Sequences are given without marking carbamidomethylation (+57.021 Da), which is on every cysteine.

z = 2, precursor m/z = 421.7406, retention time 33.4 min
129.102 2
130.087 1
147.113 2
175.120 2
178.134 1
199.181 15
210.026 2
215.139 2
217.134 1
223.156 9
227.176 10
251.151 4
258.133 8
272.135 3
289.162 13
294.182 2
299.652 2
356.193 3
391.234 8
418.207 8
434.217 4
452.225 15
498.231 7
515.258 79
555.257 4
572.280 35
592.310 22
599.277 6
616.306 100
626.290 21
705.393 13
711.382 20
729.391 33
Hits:
1. ILTPENR (confidence 99%)
Chemical formula: C36H63N11O12; Calculated mass: 841.4658 Da; Error: +1.0 ppm; Intensity explained: 68%; Bonds covered: 6 of 6
Peaks accounted for:
y1: 175.120
y2: 289.162
y3: 418.207
y4: 515.258
y4++: 258.133
y5: 616.306
y6: 729.391
b2: 227.176
y2-NH3: 272.135
y4-NH3: 498.231
y5-NH3: 599.277
y5-H2O++: 299.652
y6-H2O: 711.382
y6-H2O++: 356.193
a2: 199.181
LT internal: 215.139

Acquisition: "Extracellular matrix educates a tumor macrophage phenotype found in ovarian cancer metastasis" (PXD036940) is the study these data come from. The biological material was derived from Homo sapiens. Sample details: clinical group: ovarian cancer metastasis; extract: ECM enrichment, urea solubilization, trypsin digest. The proteins underwent trypsin digestion. For these measurements the instrument was Q Exactive.